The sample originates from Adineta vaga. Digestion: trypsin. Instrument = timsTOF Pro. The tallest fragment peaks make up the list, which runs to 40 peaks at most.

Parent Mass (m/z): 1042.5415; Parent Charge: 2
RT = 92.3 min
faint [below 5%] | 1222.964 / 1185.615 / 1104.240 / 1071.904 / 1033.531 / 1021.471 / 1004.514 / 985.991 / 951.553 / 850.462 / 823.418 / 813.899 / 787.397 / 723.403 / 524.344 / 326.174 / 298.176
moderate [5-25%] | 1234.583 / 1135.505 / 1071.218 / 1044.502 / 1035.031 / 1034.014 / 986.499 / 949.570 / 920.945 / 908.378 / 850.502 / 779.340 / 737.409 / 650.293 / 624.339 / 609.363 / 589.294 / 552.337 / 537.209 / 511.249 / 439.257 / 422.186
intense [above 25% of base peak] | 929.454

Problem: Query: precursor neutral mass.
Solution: By the relation M = (m/z − 1.00728) × 2, M is 2083.068 Da.

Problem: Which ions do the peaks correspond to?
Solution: 422.186 (y3) | 537.209 (y4) | 650.293 (y5) | 779.340 (y6) | 908.378 (y7) | 1021.471 (y8) | 1135.505 (y9) | 1234.583 (y10) | 823.418 (y14++) | 929.454 (y16++) | 985.991 (y17++) | 439.257 (b4) | 552.337 (b5) | 609.363 (b6) | 737.409 (b7) | 850.502 (b8) | 949.570 (b9) | 920.945 (y16-NH3++) | 524.344 (a5) | 1033.531 (precursor-H2O++) | 1034.014 (precursor-NH3++) | 511.249 (internal-PDIGQ) | 624.339 (internal-PDIGQL) | 986.499 (y17++ iso1)

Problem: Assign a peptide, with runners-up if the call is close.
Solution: ILPDIGQLVNLEELDC(cam)SR
Reliability: 99%

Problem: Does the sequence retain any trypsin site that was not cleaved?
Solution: No.

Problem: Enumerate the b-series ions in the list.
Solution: b4, b5, b6, b7, b8 and b9.

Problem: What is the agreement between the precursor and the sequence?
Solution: That is an error of +3.1 ppm, since the calculated m/z is 1042.5383.